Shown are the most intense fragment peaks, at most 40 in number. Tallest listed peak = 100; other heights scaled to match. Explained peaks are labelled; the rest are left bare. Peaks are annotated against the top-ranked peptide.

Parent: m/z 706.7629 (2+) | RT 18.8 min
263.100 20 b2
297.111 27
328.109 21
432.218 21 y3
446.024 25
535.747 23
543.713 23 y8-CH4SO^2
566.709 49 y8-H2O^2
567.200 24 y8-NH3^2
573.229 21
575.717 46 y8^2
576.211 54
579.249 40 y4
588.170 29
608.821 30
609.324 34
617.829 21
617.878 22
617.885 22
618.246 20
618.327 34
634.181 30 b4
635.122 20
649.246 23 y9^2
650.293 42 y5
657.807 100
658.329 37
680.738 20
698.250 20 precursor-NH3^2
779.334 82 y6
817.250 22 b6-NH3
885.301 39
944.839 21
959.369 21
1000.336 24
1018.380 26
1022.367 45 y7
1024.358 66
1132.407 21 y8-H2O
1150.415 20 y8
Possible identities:
  DFQY(ph)EAM(ox)QER (0.99)
Chemical formula: C56H82N15O24PS
Mass error: -0.2 ppm
Matched intensity: 41%
Bond coverage: 7 of 9
Protein: Tuftelin-interacting protein 11 (TFIP11, Q9UBB9)
Protein positions: 742-751
Species: Homo sapiens
Precursor neutral mass: 1411.511 Da
Order not fixed by the main ion series: Q8-R10

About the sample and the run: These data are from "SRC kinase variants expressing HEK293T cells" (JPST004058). The specimen is from Homo sapiens. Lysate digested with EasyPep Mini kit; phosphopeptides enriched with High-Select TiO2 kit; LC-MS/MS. Conditions of this sample: strain: HEK293T; material: cell lysate; extract: TiO2 phosphopeptide enrichment. Cleaved with trypsin.